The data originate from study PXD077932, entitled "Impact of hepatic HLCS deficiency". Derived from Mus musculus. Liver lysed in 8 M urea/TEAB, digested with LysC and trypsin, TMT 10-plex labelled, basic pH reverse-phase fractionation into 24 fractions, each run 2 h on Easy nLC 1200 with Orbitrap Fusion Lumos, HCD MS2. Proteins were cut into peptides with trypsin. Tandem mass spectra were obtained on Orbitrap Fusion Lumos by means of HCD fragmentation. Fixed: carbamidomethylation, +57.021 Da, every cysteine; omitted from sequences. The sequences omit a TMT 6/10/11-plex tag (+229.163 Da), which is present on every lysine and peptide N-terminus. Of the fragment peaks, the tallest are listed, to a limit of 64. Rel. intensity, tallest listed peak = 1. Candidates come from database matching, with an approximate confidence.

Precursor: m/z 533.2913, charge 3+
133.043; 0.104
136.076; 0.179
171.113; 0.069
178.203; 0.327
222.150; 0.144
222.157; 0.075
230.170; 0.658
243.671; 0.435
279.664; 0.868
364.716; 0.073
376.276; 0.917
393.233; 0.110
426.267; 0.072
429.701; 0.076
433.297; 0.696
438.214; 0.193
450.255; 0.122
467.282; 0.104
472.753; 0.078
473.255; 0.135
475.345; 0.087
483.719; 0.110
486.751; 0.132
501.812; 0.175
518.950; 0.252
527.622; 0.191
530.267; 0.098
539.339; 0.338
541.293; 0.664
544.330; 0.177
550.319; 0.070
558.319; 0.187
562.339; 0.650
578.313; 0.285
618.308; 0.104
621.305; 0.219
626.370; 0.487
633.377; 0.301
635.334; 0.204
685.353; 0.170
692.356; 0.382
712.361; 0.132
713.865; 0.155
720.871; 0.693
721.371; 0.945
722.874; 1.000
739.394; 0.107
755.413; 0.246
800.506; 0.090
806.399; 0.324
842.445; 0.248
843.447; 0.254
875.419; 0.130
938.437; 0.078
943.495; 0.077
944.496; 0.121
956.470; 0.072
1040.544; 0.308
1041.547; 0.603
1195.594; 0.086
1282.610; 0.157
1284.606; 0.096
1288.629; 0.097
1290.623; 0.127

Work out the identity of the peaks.
376.276: y1+
539.339: y2+
626.370: y3+
755.413: y4+
842.445: y5+
943.495: y6+
1040.544: y7+
222.150: b2++
558.319: b3+
279.664: b3++
843.447: b6+
486.751: b7++
530.267: b8++
426.267: b2-NH3+
541.293: b3-NH3+
739.394: b5-NH3+
136.076: Y immonium
230.170: whole tag

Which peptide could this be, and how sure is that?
{"GRDPTSESYK": "99%"}

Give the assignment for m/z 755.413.
The m/z 755.413 peak is y4+, meaning the last 4 residues (ESYK), charge 1+.

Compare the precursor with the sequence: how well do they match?
The m/z should be 533.2911 in theory, so the error is +0.5 ppm.

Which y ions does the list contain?
y1, y2, y3, y4, y5, y6 and y7.